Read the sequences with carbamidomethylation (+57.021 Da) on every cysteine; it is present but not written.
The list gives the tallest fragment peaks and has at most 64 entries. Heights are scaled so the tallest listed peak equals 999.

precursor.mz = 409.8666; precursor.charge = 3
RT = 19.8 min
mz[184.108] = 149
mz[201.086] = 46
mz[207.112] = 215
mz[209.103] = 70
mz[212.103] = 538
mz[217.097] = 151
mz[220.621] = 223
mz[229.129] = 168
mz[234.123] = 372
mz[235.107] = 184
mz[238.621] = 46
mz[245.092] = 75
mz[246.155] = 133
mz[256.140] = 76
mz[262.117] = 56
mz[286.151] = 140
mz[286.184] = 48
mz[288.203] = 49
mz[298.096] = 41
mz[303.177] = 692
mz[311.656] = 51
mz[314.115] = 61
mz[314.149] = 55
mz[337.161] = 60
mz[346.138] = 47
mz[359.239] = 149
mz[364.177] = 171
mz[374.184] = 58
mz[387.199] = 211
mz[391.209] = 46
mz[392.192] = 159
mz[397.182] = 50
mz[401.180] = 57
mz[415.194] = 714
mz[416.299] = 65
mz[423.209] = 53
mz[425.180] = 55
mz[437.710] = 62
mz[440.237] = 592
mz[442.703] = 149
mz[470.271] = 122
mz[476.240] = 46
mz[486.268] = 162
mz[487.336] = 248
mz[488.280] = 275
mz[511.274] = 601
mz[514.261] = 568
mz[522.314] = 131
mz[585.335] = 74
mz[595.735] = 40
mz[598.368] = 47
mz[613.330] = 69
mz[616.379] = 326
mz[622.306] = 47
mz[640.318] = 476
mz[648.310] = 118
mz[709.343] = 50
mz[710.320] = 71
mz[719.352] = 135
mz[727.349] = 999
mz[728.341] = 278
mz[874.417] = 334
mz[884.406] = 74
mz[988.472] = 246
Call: AAPNFSEAHGAR
Est. probability: 0.99
Modified residues: none | Molecular formula: C52H78N18O17 | Monoisotopic mass: 1226.5792 Da | Bonds covered: 7 of 11 | Measured neutral mass: 1226.578 Da
Identified fragments:
mz[184.108] = 149 [internal PN-CO]
mz[201.086] = 46 [internal EA]
mz[207.112] = 215 [internal FS-CO]
mz[209.103] = 70 [internal AH]
mz[212.103] = 538 [internal PN]
mz[217.097] = 151 [internal FS-H2O]
mz[220.621] = 223 [y4^2]
mz[229.129] = 168 [y2-NH3]
mz[234.123] = 372 [internal NF-CO]
mz[235.107] = 184 [internal FS]
mz[238.621] = 46 [?]
mz[245.092] = 75 [?]
mz[246.155] = 133 [y2]
mz[256.140] = 76 [y5^2]
mz[262.117] = 56 [internal NF]
mz[286.151] = 140 [y3-NH3]
mz[286.184] = 48 [?]
mz[288.203] = 49 [?]
mz[298.096] = 41 [?]
mz[303.177] = 692 [y3]
mz[311.656] = 51 [y6-H2O^2]
mz[314.115] = 61 [?]
mz[314.149] = 55 [?]
mz[337.161] = 60 [internal AHGA]
mz[346.138] = 47 [?]
mz[359.239] = 149 [?]
mz[364.177] = 171 [y7^2]
mz[374.184] = 58 [?]
mz[387.199] = 211 [?]
mz[391.209] = 46 [?]
mz[392.192] = 159 [?]
mz[397.182] = 50 [?]
mz[401.180] = 57 [?]
mz[415.194] = 714 [?]
mz[416.299] = 65 [?]
mz[423.209] = 53 [y4-NH3]
mz[425.180] = 55 [internal SEAH]
mz[437.710] = 62 [y8^2]
mz[440.237] = 592 [y4]
mz[442.703] = 149 [?]
mz[470.271] = 122 [?]
mz[476.240] = 46 [?]
mz[486.268] = 162 [?]
mz[487.336] = 248 [?]
mz[488.280] = 275 [?]
mz[511.274] = 601 [y5]
mz[514.261] = 568 [?]
mz[522.314] = 131 [?]
mz[585.335] = 74 [?]
mz[595.735] = 40 [?]
mz[598.368] = 47 [?]
mz[613.330] = 69 [?]
mz[616.379] = 326 [?]
mz[622.306] = 47 [y6-H2O]
mz[640.318] = 476 [y6]
mz[648.310] = 118 [?]
mz[709.343] = 50 [y7-H2O]
mz[710.320] = 71 [y7-NH3]
mz[719.352] = 135 [?]
mz[727.349] = 999 [y7]
mz[728.341] = 278 [?]
mz[874.417] = 334 [y8]
mz[884.406] = 74 [?]
mz[988.472] = 246 [?]

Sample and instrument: Species sampled: Leishmania mexicana MHOM/GT/2001/U1103. Conditions of this sample: strain: MHOM/GT/2001/U1103 Cas9 T7; material: flagellar skeletons (axonemes) of promastigotes; genotype: parental (Cas9 T7); extract: detergent- and salt-insoluble flagellar skeleton fraction. The digest was prepared with trypsin. How were the spectra acquired? On Q Exactive, using HCD.